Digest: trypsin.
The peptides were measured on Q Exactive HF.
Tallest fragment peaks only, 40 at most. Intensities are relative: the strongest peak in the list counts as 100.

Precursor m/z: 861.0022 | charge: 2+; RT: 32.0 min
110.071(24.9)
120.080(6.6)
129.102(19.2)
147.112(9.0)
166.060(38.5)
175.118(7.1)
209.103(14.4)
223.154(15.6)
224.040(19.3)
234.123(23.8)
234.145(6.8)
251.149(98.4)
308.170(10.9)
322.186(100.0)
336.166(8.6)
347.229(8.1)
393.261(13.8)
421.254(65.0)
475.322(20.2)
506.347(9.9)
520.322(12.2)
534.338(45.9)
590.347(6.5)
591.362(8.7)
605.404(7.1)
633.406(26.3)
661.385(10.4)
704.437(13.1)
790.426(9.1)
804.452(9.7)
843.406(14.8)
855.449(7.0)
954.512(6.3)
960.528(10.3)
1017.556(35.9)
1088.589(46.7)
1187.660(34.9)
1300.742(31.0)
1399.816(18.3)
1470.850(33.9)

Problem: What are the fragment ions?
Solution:
y1	147.112
y2	234.145
y3	347.229
y4	475.322
y5	590.347
y6	661.385
y7	790.426
y9	960.528
y10	1017.556
y11	1088.589
y12	1187.660
y13	1300.742
y14	1399.816
y15	1470.850
y16++	804.452
b2	251.149
b3	322.186
b4	421.254
b5	534.338
b6	633.406
b7	704.437
y1-H2O	129.102
a2	223.154
a4	393.261
int. HA	209.103
int. HAV	308.170
imm H	110.071

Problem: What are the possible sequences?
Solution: IHAVLVAGGIEADKLSK
Certainty: 0.99
Other candidates: none

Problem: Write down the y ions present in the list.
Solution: y1, y2, y3, y4, y5, y6, y7, y9, y10, y11, y12, y13, y14, y15 and y16.

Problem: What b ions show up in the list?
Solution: b2, b3, b4, b5, b6 and b7.

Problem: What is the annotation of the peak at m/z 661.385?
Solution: Identity of m/z 661.385: y6 - the last 6 residues (ADKLSK), charge 1+.